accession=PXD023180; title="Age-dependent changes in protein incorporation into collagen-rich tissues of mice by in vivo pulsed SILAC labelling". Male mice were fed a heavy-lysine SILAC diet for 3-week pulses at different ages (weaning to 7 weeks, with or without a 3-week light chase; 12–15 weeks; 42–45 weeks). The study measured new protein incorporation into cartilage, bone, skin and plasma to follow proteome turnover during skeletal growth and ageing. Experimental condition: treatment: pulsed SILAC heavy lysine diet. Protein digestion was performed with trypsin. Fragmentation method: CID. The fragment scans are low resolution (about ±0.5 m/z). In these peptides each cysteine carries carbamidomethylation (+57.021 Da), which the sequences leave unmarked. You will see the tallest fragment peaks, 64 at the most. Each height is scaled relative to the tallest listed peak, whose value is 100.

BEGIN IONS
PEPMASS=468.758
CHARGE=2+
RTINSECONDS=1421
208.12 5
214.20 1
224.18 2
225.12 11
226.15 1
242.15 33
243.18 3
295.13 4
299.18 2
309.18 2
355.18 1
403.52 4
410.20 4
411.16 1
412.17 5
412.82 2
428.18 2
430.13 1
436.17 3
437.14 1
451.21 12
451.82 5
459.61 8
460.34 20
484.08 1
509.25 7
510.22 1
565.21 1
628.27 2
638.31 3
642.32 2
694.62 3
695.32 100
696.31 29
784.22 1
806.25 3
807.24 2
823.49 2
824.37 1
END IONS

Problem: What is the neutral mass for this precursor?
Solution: The expression (m/z − 1.00728) × 2 evaluates to 935.501 Da.

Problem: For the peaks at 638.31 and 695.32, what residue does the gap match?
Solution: For a gap of 57.01, the match is glycine (G), with residue mass 57.02.

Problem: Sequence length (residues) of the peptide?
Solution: 9 residues in total.

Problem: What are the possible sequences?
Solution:
1. LQGEVDAAK[+6.0201]: 99%

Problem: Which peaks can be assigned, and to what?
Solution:
295.13	y3
638.31	y6
695.32	y7
412.17	y8 2+
242.15	b2
299.18	b3
428.18	b4
642.32	b6
225.12	b2-NH3

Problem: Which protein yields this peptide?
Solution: Keratin, type II cytoskeletal 79 (Krt79, Q8VED5), residues 368 to 376.

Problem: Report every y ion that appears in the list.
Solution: y3, y6, y7 and y8.

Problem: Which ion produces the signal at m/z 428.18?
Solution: m/z 428.18 is assigned as b4, that is, the first 4 residues (LQGE), charge 1+.